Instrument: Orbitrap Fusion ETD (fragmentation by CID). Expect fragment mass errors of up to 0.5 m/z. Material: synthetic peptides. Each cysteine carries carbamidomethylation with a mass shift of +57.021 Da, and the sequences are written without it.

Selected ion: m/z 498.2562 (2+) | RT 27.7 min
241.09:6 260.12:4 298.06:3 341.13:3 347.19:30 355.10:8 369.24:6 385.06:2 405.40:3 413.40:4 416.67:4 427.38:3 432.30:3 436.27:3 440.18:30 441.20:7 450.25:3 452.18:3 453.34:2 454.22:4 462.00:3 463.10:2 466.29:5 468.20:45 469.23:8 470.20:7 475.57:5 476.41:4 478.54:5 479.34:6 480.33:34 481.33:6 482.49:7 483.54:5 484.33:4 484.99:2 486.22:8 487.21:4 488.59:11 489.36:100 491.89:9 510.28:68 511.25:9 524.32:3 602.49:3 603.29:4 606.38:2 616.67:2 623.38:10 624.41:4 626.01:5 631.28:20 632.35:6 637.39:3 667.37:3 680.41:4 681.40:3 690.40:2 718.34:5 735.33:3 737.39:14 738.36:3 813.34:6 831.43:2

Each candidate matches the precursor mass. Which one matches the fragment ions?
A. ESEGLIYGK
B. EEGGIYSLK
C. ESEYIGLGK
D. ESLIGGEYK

B fits best. How many b and y ions match? 2 for A, 9 for B, 1 for C and 0 for D.

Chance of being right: 0.99
Peaks accounted for: 260.12: y2; 347.19: y3; 510.28: y4; 623.38: y5; 680.41: y6; 737.39: y7; 486.22: b5; 606.38: y5-17; 241.09: b2-18; 298.06: b3-18; 355.10: b4-18; 468.20: b5-18; 631.28: b6-18; 718.34: b7-18; 831.43: b8-18; 489.36: prec-18^2; 469.23: b5-18 iso1; 511.25: y4 iso1; 624.41: y5 iso1; 632.35: b6-18 iso1; 738.36: y7 iso1